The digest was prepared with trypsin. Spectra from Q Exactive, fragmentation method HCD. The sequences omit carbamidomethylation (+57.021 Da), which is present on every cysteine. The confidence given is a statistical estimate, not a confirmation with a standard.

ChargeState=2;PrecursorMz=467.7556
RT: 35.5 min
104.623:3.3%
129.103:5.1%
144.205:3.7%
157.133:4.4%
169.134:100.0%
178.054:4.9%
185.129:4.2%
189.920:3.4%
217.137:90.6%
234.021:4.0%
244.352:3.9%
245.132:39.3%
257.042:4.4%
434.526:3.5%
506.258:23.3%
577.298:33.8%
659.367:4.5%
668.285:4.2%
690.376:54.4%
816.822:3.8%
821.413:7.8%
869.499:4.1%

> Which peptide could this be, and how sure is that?
LMLAGSSQK
Certainty: 0.99

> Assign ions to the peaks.
ion	m/z
a2	217.137
y7	690.376
b2	245.132
y6	577.298
y5	506.258
y8	821.413
y1-H2O	129.103
int LA-CO	157.133
int LA	185.129

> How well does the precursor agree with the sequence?
The calculated m/z comes out at 467.7550, for an error of +1.4 ppm.